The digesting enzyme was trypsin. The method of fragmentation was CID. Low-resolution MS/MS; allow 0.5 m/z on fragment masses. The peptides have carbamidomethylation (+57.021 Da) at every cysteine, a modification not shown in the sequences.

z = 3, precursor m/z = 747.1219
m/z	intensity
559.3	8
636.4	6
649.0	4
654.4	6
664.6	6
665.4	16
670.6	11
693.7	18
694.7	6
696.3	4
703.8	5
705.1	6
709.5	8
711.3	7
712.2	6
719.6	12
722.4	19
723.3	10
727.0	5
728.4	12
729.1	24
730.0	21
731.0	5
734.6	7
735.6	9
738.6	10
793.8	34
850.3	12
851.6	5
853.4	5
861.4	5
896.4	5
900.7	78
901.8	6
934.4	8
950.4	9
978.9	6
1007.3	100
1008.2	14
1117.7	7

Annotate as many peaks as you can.
| m/z | ion |
|---|---|
| 1117.7 | y10 |
| 665.4 | y12²⁺ +VL |
| 722.4 | y14²⁺ +GG |
| 850.3 | y17²⁺ +IAA |
| 900.7 | y18²⁺ +T |
| 950.4 | y19²⁺ +V |
| 978.9 | y20²⁺ +G |
| 1007.3 | y21²⁺ +G |
| 709.5 | y22³⁺ +L |
| 654.4 | b7 |
| 636.4 | b7-H2O |
| 793.8 | y16²⁺ or y7 |

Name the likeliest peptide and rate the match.
LLGGVTIAAGGVLPNIHSVLLPK (prob. 0.99)

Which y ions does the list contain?
y10, y12, y14, y17, y18, y19, y20, y21 and y22.